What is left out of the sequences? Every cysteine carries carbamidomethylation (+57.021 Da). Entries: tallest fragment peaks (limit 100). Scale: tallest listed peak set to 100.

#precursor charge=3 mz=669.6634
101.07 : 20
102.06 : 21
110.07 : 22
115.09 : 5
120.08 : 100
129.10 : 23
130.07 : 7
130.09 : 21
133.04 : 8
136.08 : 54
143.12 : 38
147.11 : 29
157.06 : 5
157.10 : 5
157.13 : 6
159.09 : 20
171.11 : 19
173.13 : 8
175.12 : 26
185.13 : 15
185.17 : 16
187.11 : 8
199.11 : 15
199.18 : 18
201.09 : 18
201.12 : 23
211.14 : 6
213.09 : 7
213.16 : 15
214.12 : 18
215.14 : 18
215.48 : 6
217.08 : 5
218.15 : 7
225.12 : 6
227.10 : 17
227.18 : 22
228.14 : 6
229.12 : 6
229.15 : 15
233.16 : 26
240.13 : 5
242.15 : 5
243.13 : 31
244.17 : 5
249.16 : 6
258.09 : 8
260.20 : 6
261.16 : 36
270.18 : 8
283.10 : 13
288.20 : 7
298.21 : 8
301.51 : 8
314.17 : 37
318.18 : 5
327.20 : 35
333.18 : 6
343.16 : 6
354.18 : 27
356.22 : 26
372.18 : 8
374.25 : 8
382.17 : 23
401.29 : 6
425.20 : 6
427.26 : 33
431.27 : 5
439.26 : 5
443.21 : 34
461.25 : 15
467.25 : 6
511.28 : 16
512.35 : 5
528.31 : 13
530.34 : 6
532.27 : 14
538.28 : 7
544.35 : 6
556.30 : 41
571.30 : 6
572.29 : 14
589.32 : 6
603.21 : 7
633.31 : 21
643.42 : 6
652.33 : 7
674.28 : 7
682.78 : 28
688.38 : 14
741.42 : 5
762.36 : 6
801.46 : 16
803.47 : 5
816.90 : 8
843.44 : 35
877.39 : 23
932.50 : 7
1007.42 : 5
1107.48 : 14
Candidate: FLLVGLPCTEDETAQDAK, 0.99
PTMs: only the fixed ones | Precursor error: +0.9 ppm | Intensity explained: 31% | Bond coverage: 12 of 17 | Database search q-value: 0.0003 | Protein: Phosphoinositide phospholipase C (PLCH1, A0A8V0XAT3) | Residues: 991-1008
Peak assignments: {"120.08": "F immonium", "261.16": "b2", "147.11": "y1", "682.78": "y12²⁺", "233.16": "a2", "201.12": "y2-NH3", "877.39": "y8", "129.10": "y1-H2O", "633.31": "y6", "130.09": "y1-NH3", "102.06": "E immonium", "101.07": "Q immonium", "532.27": "y5", "1107.48": "y10", "270.18": "internal LVG", "133.04": "C(cam) immonium", "374.25": "b3", "218.15": "y2", "674.28": "y12-NH3²⁺", "603.21": "internal PCTED", "762.36": "y7", "530.34": "b5", "643.42": "b6", "333.18": "y3"}

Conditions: Sample details: organism: Gallus gallus; fraction: high-pH fraction 7. Cleaved with trypsin. The spectra come from Q Exactive, and fragmentation was by HCD.